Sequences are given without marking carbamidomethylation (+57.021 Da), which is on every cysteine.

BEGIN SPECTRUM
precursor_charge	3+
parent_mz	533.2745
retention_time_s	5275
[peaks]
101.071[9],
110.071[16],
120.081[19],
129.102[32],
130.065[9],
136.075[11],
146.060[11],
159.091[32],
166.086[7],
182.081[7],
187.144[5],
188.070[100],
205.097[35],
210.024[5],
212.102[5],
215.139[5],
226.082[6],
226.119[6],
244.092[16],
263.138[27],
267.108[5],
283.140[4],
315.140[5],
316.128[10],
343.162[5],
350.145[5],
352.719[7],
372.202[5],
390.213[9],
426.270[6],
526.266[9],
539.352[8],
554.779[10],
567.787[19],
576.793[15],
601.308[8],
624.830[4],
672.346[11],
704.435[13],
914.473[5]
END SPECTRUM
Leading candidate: KNFPNAIEHTLQW
Match confidence: confident
Other candidates: n/a
Calculated monoisotopic mass: 1596.8049 Da
Bonds covered: 7 of 12
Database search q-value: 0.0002
Taxon: Homo sapiens
Measured neutral mass: 1596.802 Da
Order taken from the database: K1-F3, P4-N5, I7-E8, L11-Q12
Ions assigned: y1 205.10, b3 390.21, b5 601.31, b6 672.35, b8 914.47, b9²⁺ 526.27, b10²⁺ 576.79, y2-NH3 316.13, b2-NH3 226.12, b3-H2O 372.20, b10-H2O²⁺ 567.79, internal-PNA 283.14, imm(Q) 101.07, imm(H) 110.07, imm(F) 120.08, imm(W) 159.09

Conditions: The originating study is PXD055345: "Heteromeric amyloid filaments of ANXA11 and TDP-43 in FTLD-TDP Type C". Sample species: Homo sapiens. Experimental condition: material: prefrontal cortex, sarkosyl-insoluble filament extract; clinical group: FTLD-TDP type C; extract: sarkosyl-insoluble, chymotrypsin digest; fraction: 1. Protease for the digest: chymotrypsin. MS2 spectra: HCD, acquired on Q Exactive Plus.